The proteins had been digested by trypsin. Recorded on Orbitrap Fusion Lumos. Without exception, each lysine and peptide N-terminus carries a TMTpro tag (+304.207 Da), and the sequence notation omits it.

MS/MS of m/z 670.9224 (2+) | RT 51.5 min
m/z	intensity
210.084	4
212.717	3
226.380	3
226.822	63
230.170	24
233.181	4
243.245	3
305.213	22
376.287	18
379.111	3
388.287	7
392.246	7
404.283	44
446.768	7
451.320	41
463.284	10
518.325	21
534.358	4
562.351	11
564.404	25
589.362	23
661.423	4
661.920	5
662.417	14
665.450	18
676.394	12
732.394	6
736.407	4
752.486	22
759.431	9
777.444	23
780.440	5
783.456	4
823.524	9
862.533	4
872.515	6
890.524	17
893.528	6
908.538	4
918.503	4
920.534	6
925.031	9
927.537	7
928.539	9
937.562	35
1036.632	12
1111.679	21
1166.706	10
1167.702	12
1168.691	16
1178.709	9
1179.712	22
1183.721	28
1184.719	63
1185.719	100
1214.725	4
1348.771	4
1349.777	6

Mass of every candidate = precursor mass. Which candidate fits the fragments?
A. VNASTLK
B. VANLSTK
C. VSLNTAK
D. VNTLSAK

Option A.

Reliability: very high, 99%
Fragment matches: 305.213 [intact tag]; 376.287 [a1]; 404.283 [b1]; 451.320 [y1]; 518.325 [b2]; 564.404 [y2]; 589.362 [b3]; 661.920 [precursor-H2O²⁺]; 665.450 [y3]; 676.394 [b4]; 752.486 [y4]; 759.431 [b5-H2O]; 777.444 [b5]; 823.524 [y5]; 862.533 [a6]; 872.515 [b6-H2O]; 890.524 [b6]; 920.534 [y6-NH3]; 937.562 [y6]